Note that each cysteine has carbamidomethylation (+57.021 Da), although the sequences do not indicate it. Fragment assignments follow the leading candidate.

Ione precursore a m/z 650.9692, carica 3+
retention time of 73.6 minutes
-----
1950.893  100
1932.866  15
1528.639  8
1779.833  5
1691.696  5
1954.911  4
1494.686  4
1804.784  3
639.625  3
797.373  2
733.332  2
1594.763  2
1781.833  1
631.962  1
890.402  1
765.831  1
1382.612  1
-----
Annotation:
1494.69  y13
797.37  y14++ +V
1779.83  y15 +W
890.40  y15++
631.96  y16+++ +N
1528.64  b14
1691.70  b15 +Y
1804.78  b16 +I
1950.89  precursor
Putative peptide: GNWVLTNVSYPGSDYIK, carrying a calcium ion in place of two protons (+37.947 Da) at an undetermined site, long shot, 35%; or none of these, likely, 65%
Measured neutral mass: 1949.886 Da

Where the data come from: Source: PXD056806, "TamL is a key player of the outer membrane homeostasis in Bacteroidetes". Source species: Flavobacterium johnsoniae. The sample: medium: CYE medium. The protease used was trypsin. Mass spectrometer used: timsTOF Pro.